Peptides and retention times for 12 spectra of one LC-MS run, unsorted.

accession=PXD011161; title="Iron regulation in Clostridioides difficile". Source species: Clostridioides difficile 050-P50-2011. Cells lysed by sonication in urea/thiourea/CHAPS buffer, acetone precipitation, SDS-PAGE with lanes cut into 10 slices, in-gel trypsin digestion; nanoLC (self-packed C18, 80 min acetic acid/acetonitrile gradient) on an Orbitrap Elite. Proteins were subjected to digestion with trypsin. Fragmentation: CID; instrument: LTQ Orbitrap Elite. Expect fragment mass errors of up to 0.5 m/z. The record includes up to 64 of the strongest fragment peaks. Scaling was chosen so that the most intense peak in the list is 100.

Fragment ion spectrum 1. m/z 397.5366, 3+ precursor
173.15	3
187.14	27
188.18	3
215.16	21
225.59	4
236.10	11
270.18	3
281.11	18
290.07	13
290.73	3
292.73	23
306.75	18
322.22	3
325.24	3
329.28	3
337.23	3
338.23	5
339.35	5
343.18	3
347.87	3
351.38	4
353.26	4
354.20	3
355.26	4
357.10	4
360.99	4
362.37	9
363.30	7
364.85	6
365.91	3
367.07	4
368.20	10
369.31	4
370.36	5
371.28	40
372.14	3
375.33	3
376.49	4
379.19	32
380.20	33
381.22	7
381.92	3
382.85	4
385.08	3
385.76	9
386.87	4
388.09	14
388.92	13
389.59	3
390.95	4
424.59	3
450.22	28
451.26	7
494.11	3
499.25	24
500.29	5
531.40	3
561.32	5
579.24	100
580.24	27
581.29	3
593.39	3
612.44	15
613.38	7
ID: NRDLIEGAM[Oxidation]R
How sure: 98%
Peaks accounted for: y2+ (322.22); y4+ (450.22); y5+ (579.24); y5++ (290.07); b4+ (499.25); b5+ (612.44); b5++ (306.75); b6++ (371.28); y5-H2O++ (281.11); b3-H2O+ (368.20); b6-H2O++ (362.37); b3-H2O+ isotope (369.31); y4+ isotope (451.26); b4+ isotope (500.29); y5+ isotope (580.24); b5+ isotope (613.38)
tR = 26.8 min

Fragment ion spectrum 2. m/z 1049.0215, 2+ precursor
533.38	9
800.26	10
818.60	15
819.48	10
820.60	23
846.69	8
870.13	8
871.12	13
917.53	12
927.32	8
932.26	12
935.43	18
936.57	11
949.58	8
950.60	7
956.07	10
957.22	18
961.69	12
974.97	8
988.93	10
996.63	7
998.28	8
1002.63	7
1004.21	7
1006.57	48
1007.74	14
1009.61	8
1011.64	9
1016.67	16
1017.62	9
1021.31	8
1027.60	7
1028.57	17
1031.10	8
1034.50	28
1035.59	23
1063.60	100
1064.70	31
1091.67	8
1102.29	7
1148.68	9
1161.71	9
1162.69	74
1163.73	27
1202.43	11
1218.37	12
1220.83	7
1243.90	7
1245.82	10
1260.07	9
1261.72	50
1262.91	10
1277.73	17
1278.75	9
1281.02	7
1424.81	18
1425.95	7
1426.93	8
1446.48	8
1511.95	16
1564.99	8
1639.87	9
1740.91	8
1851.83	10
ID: DAGITQSYVVGGESSISEAVK
How sure: 99%
Peaks accounted for: y5+ (533.38); y9+ (949.58); y10+ (1006.57); y11+ (1063.60); y12+ (1162.69); y13+ (1261.72); y14+ (1424.81); y15+ (1511.95); y16+ (1639.87); y17+ (1740.91); y17++ (871.12); y19++ (956.07); b9+ (935.43); b10+ (1034.50); b11+ (1091.67); b12+ (1148.68); b13+ (1277.73); b19+ (1851.83); y13-H2O+ (1243.90); b9-H2O+ (917.53); b10-H2O+ (1016.67); y8+ or y16++ (820.60); b9+ isotope (936.57); y10+ isotope (1007.74); b10-H2O+ isotope (1017.62); b10+ isotope (1035.59); y11+ isotope (1064.70); y12+ isotope (1163.73); y13+ isotope (1262.91); b13+ isotope (1278.75); y14+ isotope (1425.95)
tR = 59.8 min

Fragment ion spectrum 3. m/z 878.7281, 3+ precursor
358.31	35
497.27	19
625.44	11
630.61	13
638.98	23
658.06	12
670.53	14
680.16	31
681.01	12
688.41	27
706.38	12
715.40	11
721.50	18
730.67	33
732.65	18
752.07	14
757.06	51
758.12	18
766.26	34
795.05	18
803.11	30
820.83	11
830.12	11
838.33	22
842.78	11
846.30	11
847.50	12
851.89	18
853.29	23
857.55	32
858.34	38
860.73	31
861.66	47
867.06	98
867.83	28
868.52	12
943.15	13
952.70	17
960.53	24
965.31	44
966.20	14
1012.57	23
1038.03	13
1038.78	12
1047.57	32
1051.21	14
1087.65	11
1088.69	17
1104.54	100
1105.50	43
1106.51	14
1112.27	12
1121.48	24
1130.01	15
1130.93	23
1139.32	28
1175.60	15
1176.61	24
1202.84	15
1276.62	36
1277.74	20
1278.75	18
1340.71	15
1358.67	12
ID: EM[Oxidation]KEGDPVQGDGVTAGSNNGDTTPNK
How sure: 99%
Peaks accounted for: y3+ (358.31); y9+ (960.53); y10+ (1047.57); y11+ (1104.54); y12+ (1175.60); y13+ (1276.62); y13++ (638.98); y17++ (803.11); y18++ (867.06); y20++ (965.31); y22++ (1051.21); b6+ (706.38); b13+ (1358.67); b13++ (680.16); b14++ (730.67); b15++ (766.26); b21++ (1038.03); b22++ (1088.69); b23++ (1139.32); y7-NH3+ (715.40); b9-H2O+ (1012.57); b14-H2O++ (721.50); b15-H2O++ (757.06); b19-H2O++ (943.15); b23-H2O++ (1130.01); b12++ or y13-NH3++ (630.61); y14++ or b6-H2O+ (688.41); y11+ isotope (1105.50); y13+ isotope (1277.74)
tR = 29.1 min

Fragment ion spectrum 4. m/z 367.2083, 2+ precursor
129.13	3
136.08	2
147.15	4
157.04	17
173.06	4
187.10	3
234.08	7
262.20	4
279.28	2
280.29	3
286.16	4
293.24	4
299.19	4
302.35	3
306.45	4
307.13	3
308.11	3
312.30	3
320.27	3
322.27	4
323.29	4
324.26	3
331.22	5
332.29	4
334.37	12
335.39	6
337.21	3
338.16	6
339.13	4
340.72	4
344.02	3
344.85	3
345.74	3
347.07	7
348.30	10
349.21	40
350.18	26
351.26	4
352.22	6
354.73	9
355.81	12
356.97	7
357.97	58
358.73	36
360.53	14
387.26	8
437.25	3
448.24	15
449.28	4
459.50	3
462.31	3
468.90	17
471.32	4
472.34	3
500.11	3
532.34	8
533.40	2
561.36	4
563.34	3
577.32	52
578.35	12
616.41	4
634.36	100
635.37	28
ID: VGETLSK
How sure: 99%
Peaks accounted for: y1+ (147.15); y2+ (234.08); y4+ (448.24); y5+ (577.32); y6+ (634.36); b2+ (157.04); b3+ (286.16); parent-H2O++ (357.97); y4+ isotope (449.28); y5+ isotope (578.35); y6+ isotope (635.37)
tR = 17.1 min

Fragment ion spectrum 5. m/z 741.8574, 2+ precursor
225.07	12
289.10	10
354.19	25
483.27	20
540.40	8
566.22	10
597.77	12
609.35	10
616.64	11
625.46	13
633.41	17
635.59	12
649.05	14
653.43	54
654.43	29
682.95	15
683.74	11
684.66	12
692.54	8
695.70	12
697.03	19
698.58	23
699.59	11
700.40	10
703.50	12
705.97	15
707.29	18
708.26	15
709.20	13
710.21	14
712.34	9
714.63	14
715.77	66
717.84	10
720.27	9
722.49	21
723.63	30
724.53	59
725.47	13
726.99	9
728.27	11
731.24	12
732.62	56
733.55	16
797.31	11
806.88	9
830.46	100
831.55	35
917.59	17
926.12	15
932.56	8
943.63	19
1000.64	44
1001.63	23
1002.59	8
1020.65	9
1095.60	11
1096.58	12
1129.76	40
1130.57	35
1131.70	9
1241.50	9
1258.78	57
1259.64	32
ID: SHEEGISPEEVAAK
How sure: 99%
Peaks accounted for: y8+ (830.46); y9+ (943.63); y10+ (1000.64); y11+ (1129.76); y12+ (1258.78); y13++ (698.58); b2+ (225.07); b3+ (354.19); b4+ (483.27); b5+ (540.40); b6+ (653.43); b10+ (1095.60); b7-H2O+ (722.49); a6+ (625.46); parent-H2O++ (732.62); b6+ isotope (654.43); y8+ isotope (831.55); y10+ isotope (1001.63); y11+ isotope (1130.57); y12+ isotope (1259.64)
tR = 31.5 min

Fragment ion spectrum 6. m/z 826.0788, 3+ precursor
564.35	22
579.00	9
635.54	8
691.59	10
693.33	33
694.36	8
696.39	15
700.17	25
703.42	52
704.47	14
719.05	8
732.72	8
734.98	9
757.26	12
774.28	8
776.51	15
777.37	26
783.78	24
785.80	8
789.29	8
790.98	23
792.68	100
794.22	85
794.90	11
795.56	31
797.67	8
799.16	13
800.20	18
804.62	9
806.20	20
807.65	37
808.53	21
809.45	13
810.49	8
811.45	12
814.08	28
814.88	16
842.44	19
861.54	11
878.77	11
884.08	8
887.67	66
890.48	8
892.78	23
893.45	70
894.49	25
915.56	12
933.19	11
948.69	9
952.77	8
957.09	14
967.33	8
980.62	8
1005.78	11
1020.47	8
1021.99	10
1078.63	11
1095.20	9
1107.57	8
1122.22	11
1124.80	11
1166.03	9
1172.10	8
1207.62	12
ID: AFNKELPLNEIENAVTEENSSK
How sure: 99%
Peaks accounted for: y5+ (564.35); y6+ (693.33); y7+ (794.22); y8+ (893.45); y11+ (1207.62); y16++ (887.67); b6+ (703.42); b10++ (579.00); b11++ (635.54); b12++ (700.17); b14++ (792.68); b15++ (842.44); b16++ (892.78); b17++ (957.09); b18++ (1021.99); b20++ (1122.22); y7-NH3+ (777.37); b19++ or y10+ (1078.63); y6+ isotope (694.36); b6+ isotope (704.47); y8+ isotope (894.49)
tR = 71.8 min

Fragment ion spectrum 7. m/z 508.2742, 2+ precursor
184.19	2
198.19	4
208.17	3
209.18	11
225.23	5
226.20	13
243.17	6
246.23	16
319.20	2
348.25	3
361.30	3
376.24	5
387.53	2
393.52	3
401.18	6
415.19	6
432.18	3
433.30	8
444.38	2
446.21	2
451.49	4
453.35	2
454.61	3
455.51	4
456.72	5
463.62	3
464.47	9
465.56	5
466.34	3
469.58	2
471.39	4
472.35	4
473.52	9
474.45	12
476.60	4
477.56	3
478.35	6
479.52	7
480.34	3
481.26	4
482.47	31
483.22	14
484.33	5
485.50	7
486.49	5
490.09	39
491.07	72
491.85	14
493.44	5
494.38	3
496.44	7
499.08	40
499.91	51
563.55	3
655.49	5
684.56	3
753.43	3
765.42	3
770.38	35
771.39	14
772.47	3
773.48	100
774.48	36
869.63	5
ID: NKPLSDDVK
How sure: 99%
Peaks accounted for: y2+ (246.23); y3+ (361.30); y7+ (773.48); b2+ (243.17); b4+ (453.35); b6+ (655.49); b7+ (770.38); b2-H2O+ (225.23); b2-NH3+ (226.20); b7-NH3+ (753.43); parent-H2O++ (499.08); b7+ isotope (771.39); y7+ isotope (774.48)
tR = 16.5 min

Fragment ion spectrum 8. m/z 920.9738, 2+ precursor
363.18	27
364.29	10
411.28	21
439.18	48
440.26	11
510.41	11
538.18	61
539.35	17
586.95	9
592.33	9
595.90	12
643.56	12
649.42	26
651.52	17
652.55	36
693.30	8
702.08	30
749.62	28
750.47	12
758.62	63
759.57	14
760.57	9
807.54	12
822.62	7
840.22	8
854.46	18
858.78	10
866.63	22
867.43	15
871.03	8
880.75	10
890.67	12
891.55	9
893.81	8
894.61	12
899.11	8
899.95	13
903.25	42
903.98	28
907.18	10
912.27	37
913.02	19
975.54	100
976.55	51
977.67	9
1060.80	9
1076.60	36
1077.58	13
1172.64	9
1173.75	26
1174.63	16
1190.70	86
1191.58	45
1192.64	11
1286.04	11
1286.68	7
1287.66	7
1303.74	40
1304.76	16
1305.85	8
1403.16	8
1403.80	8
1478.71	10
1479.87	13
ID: [Gln->pyro-Glu]-QVDIVINTPTKGNDSTR
How sure: 99%
Peaks accounted for: y3+ (363.18); y5+ (592.33); y6+ (649.42); y9+ (975.54); y10+ (1076.60); y11+ (1190.70); y11++ (595.90); y12+ (1303.74); y12++ (652.55); y13++ (702.08); y14++ (758.62); b4+ (439.18); b5+ (538.18); b6+ (651.52); b8+ (866.63); b14+ (1478.71); y11-H2O+ (1172.64); y12-NH3+ (1286.68); a4+ (411.28); a5+ (510.41); parent-H2O++ (912.27); y3+ isotope (364.29); b4+ isotope (440.26); b5+ isotope (539.35); b8+ isotope (867.43); y9+ isotope (976.55); y10+ isotope (1077.58); y11+ isotope (1191.58); y12-NH3+ isotope (1287.66); y12+ isotope (1304.76)
tR = 51.6 min

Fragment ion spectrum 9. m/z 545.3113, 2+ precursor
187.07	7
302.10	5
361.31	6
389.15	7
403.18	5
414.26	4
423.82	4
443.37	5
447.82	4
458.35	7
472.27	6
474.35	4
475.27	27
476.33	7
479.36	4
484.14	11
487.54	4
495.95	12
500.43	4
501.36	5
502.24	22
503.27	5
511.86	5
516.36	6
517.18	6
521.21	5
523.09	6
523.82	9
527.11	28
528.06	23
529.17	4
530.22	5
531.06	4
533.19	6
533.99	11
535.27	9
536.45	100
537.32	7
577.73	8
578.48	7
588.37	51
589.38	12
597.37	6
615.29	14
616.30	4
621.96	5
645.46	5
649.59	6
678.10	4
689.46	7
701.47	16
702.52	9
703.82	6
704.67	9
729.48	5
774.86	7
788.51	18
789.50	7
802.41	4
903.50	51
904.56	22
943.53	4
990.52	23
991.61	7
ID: VSDSLLNTIK
How sure: 99%
Peaks accounted for: y3+ (361.31); y4+ (475.27); y5+ (588.37); y6+ (701.47); y7+ (788.51); y8+ (903.50); y9+ (990.52); y9++ (495.95); b2+ (187.07); b3+ (302.10); b4+ (389.15); b5+ (502.24); b6+ (615.29); b7+ (729.48); b9+ (943.53); y4-NH3+ (458.35); b5-H2O+ (484.14); b6-H2O+ (597.37); a8+ (802.41); parent-H2O++ (536.45); y4+ isotope (476.33); b5+ isotope (503.27); y5+ isotope (589.38); b6+ isotope (616.30); y6+ isotope (702.52); y7+ isotope (789.50); y8+ isotope (904.56); y9+ isotope (991.61)
tR = 49.4 min

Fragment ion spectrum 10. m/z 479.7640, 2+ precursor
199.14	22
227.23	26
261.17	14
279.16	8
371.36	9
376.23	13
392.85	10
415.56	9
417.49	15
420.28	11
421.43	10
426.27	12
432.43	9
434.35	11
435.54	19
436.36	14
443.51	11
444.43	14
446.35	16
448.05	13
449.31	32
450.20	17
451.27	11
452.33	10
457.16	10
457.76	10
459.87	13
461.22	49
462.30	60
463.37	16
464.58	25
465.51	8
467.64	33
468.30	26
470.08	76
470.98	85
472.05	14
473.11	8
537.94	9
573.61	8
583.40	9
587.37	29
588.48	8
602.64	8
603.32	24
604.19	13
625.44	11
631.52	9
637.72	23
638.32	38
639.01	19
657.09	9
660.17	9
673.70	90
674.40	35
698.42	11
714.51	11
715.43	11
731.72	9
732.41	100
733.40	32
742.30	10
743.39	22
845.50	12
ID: ILENIDNK
How sure: 99%
Peaks accounted for: y2+ (261.17); y3+ (376.23); y5+ (603.32); y6+ (732.41); y7+ (845.50); b2+ (227.23); b5+ (583.40); b6+ (698.42); a2+ (199.14); parent-H2O++ (470.98); y6+ isotope (733.40)
tR = 33.4 min

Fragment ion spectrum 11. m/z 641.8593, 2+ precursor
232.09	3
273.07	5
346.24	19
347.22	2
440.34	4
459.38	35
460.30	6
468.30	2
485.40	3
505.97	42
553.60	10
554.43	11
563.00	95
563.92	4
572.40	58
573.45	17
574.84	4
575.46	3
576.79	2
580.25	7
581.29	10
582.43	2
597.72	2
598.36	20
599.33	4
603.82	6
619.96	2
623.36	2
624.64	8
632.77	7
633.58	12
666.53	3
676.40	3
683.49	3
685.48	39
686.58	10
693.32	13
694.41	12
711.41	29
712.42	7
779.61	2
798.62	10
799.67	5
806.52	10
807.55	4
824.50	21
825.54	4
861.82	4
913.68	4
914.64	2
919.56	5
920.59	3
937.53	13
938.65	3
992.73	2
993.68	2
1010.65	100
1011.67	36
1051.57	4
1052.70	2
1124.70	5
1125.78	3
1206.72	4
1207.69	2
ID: SANPDLIIINGR
How sure: 99%
Peaks accounted for: y2+ (232.09); y3+ (346.24); y4+ (459.38); y5+ (572.40); y6+ (685.48); y7+ (798.62); y8+ (913.68); y9+ (1010.65); y9++ (505.97); y10+ (1124.70); y10++ (563.00); b3+ (273.07); b6+ (598.36); b7+ (711.41); b8+ (824.50); b9+ (937.53); b10+ (1051.57); y5-H2O+ (554.43); y9-H2O+ (992.73); b5-NH3+ (468.30); b6-H2O+ (580.25); b6-NH3+ (581.29); b7-H2O+ (693.32); b8-H2O+ (806.52); b9-H2O+ (919.56); a7+ (683.49); y4+ isotope (460.30); y5+ isotope (573.45); b6-NH3+ isotope (582.43); b6+ isotope (599.33); y6+ isotope (686.58); b7+ isotope (712.42); y7+ isotope (799.67); b8+ isotope (825.54); y8+ isotope (914.64); b9+ isotope (938.65); y9+ isotope (1011.67); b10+ isotope (1052.70); y10+ isotope (1125.78)
tR = 52.4 min

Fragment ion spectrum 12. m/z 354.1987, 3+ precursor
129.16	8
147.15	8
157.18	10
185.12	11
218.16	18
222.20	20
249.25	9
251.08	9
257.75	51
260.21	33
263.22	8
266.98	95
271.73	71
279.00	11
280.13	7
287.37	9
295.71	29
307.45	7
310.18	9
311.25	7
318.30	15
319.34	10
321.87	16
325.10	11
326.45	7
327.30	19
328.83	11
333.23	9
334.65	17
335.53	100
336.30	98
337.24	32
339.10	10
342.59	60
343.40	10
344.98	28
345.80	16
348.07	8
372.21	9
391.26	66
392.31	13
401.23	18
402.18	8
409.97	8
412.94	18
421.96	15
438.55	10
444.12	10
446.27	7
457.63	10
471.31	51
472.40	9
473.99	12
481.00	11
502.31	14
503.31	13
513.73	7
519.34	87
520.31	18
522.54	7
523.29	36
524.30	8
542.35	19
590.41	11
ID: NKEVAQMIK
How sure: 99%
Peaks accounted for: y1+ (147.15); y2+ (260.21); y3+ (391.26); y4+ (519.34); y5+ (590.41); y5++ (295.71); y7++ (409.97); y8++ (473.99); b3+ (372.21); b4+ (471.31); b5+ (542.35); b5++ (271.73); b6++ (335.53); y1-H2O+ (129.16); y3+ isotope (392.31); b4+ isotope (472.40); y4+ isotope (520.31)
tR = 24.8 min